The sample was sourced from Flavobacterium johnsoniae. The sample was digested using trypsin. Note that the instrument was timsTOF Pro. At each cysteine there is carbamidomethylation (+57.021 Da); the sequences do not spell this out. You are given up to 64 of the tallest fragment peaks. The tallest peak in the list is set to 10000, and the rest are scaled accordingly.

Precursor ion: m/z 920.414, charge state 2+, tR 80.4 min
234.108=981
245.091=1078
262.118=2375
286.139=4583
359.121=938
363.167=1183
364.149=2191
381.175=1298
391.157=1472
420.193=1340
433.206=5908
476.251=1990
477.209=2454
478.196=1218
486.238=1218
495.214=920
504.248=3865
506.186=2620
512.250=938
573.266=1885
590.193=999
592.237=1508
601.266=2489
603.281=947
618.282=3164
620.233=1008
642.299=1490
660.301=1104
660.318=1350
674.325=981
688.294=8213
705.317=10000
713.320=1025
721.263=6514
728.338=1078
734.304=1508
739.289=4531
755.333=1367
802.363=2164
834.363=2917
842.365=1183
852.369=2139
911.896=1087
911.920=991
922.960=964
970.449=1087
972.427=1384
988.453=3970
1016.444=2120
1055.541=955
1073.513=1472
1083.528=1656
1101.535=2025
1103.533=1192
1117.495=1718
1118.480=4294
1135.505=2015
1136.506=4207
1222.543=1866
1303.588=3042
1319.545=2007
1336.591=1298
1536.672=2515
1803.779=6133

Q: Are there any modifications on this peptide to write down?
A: No, nothing to report.

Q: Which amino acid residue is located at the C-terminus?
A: Threonine (T).

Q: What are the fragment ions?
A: 705.317 is b7, 688.294 is b7-NH3, 433.206 is b4, 286.139 is b3, 739.289 is y6, 1118.480 is y9-NH3, 988.453 is b9, 504.248 is b5, 618.282 is b6, 834.363 is y7-H2O, 506.186 is int. DENF, 1536.672 is y13-H2O, 601.266 is b6-NH3, 477.209 is y4-H2O, 262.118 is int. NF, 364.149 is y3-NH3, 802.363 is b8, 852.369 is y7, 1101.535 is b10, 1135.505 is y9, 1319.545 is y11-NH3, 476.251 is a5, 1222.543 is y10, 1117.495 is y9-H2O, 1083.528 is b10-H2O, 755.333 is int. PWIDEN, 381.175 is y3, 1336.591 is y11, 478.196 is y4-NH3, 486.238 is b5-H2O, 363.167 is y3-H2O, 911.896 is prec-NH3^2, 970.449 is b9-H2O, 234.108 is y2, 359.121 is int. DEN, 512.250 is int. PWID, 495.214 is y4

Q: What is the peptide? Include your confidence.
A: DGIFANSPWIDENFNT
Certainty: 99%

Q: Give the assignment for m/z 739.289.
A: Peak at m/z 739.289, assigned y6: the last 6 residues (DENFNT), charge 1+.